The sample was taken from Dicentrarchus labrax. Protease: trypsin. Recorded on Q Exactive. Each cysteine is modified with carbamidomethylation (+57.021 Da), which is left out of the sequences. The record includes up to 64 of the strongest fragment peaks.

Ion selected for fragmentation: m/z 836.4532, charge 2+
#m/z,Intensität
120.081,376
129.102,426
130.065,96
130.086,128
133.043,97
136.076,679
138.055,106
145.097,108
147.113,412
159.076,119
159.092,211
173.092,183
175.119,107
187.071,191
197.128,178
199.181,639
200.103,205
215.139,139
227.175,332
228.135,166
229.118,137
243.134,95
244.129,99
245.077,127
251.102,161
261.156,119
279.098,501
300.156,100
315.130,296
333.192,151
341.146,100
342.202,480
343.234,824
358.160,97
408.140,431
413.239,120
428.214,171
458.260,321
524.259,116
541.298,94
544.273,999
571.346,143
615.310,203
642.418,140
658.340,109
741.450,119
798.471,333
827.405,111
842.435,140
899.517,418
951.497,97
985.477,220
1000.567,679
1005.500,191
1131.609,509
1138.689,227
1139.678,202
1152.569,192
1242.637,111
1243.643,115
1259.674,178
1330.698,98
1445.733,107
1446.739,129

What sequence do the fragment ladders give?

The precursor m/z of 836.4532 at charge 2+ translates to a neutral mass of 1670.892 Da.

y ions, from the C-terminus, starting at water plus a proton (19.018):
y1 147.113: +128.095 = K
y3 343.234: +196.121 = perhaps P + V (order unknown)
y4 458.260: +115.026 = D
y5 571.346: +113.086 = L/I
y7 741.450: +170.104 = perhaps A + V, or G + L/I (order unknown)
y8 798.471: +57.021 = G
y9 899.517: +101.046 = T
y10 1000.567: +101.050 = T
y11 1131.609: +131.042 = M
y12 1259.674: +128.065 = Q
y13 1330.698: +71.024 = A
y14 1445.733: +115.035 = D
Whole peptide (MH+) minus the last y ion: 226.17 = tentatively L/I + L/I

Stepping through the b ions from the N-terminus, beginning from a proton (1.007):
b2 227.175: +226.168 = tentatively L/I + L/I
b3 342.202: +115.027 = D
b4 413.239: +71.037 = A
b5 541.298: +128.059 = Q

Sequence with mass gaps: (226.168 Da)DAQMTTG(170.104 Da)LD(196.121 Da)K. Any L could be I.

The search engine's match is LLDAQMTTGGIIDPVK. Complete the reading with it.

The gap of 226.168 is LL, calculated 226.168.
The gap of 170.104 is GI, calculated 170.106.
The gap of 196.121 is PV, calculated 196.121.
Whole peptide: calculated 1670.891 Da, measured 1670.892.

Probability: 0.99
Peak identities:
| m/z | ion |
|---|---|
| 147.113 | y1 |
| 343.234 | y3 |
| 458.260 | y4 |
| 571.346 | y5 |
| 741.450 | y7 |
| 798.471 | y8 |
| 899.517 | y9 |
| 1000.567 | y10 |
| 1131.609 | y11 |
| 1259.674 | y12 |
| 1330.698 | y13 |
| 1445.733 | y14 |
| 227.175 | b2 |
| 342.202 | b3 |
| 413.239 | b4 |
| 541.298 | b5 |
| 129.102 | y1-H2O |
| 130.086 | y1-NH3 |
| 1242.637 | y12-NH3 |
| 199.181 | a2 |
| 228.135 | internal GGI |
| 300.156 | internal LDA |
| 315.130 | internal DAQ |
| 428.214 | internal LDAQ |
| 1243.643 | y12-NH3+i |
| 1446.739 | y14+i |